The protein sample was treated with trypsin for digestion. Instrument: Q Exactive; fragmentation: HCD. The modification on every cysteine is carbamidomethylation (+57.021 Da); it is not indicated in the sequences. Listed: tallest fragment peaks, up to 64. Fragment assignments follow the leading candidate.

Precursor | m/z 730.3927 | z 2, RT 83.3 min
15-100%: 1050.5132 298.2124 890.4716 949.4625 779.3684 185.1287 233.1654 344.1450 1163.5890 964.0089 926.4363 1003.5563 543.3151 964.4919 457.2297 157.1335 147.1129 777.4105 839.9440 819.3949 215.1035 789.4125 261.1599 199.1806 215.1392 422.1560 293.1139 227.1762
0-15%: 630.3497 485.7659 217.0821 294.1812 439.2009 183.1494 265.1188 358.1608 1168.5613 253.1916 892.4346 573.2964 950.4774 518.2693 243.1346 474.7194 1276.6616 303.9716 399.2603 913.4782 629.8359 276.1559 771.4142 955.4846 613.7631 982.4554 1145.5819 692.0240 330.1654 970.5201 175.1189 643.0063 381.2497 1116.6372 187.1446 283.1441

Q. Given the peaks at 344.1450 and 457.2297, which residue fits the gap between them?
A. The gap comes to 113.0847. The residue that fits is leucine or isoleucine (L/I), residue mass 113.0841.

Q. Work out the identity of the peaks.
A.
ion	m/z
y1	147.1129
y2	294.1812
y4	518.2693
y8	890.4716
y9	1003.5563
y10	1116.6372
b2	215.1035
b3	344.1450
b4	457.2297
y7-H2O	771.4142

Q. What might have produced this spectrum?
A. VDELITSAISHFK
Match confidence: 99%
Apparently also in the isolation window: YEELFPAFSDSR (2+, m/z 730.84): y1 175.1189, b2 293.1139, b3 422.1560, y7 779.3684, y8 926.4363, y10 1168.5613